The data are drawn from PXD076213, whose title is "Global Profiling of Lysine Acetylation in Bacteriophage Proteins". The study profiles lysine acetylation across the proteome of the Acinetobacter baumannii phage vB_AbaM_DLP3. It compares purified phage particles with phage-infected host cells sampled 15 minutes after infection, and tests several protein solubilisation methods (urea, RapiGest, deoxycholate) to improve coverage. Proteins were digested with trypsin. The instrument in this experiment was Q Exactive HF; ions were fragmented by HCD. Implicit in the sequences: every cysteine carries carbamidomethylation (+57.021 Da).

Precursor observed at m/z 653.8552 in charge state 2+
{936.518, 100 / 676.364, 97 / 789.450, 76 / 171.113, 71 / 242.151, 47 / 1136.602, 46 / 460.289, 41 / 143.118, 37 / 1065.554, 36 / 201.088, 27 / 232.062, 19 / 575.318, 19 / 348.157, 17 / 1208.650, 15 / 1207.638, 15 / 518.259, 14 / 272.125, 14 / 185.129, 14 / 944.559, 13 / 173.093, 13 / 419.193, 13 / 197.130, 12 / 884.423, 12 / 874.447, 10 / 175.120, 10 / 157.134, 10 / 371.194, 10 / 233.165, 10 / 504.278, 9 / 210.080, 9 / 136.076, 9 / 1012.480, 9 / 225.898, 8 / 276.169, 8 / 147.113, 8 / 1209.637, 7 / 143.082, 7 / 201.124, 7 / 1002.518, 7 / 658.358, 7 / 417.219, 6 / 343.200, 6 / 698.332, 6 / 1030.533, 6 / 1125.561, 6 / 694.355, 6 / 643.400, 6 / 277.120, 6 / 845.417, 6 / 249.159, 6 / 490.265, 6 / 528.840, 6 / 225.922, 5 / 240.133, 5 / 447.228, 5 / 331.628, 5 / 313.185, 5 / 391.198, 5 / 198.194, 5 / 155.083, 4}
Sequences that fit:
#1 VAAEFITDALTR (very high)
Theoretical neutral mass: 1305.6929 Da | Precursor mass error: +2.3 ppm | Matched intensity: 76% | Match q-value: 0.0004 | Residues the ladder does not order: A9-L10
Peak assignments: 175.120 is y1, 276.169 is y2, 460.289 is y4, 575.318 is y5, 676.364 is y6, 789.450 is y7, 936.518 is y8, 1065.554 is y9, 1136.602 is y10, 1207.638 is y11, 171.113 is b2, 242.151 is b3, 371.194 is b4, 518.259 is b5, 658.358 is y6-H2O, 143.118 is a2, 343.200 is a4, 490.265 is a5, 143.082 is AA internal, 157.134 is AL-CO internal, 173.093 is AE-CO internal, 185.129 is AL internal, 201.088 is AE internal, 272.125 is AAE internal, 277.120 is EF internal, 348.157 is AEF internal, 419.193 is AAEF internal, 1208.650 is y11 13C